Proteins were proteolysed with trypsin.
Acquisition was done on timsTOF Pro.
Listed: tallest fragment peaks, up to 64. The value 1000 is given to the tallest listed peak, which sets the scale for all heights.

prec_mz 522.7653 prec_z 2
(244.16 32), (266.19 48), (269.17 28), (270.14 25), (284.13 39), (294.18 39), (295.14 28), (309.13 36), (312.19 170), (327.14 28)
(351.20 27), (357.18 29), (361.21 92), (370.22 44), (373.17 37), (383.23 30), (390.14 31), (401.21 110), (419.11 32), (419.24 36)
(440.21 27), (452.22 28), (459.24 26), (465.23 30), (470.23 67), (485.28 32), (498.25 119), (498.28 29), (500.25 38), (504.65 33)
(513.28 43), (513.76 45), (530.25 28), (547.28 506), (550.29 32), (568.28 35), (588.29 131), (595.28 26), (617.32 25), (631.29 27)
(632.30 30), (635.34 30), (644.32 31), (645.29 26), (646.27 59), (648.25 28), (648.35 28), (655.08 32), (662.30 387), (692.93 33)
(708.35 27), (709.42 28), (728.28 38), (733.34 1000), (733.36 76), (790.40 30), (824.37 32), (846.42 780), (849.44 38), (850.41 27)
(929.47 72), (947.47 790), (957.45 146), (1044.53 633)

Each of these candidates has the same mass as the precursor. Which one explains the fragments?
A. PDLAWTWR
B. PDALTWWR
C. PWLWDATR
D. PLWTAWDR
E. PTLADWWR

Select E (PTLADWWR).

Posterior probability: 0.99
Peak assignments:
733.34  y5
947.47  y7
846.42  y6
1044.53  precursor
547.28  y3
662.30  y4
312.19  b3
498.25  b5
929.47  y7-H2O
513.76  precursor-H2O++
294.18  b3-H2O
383.23  b4
465.23  y7-H2O++
530.25  y3-NH3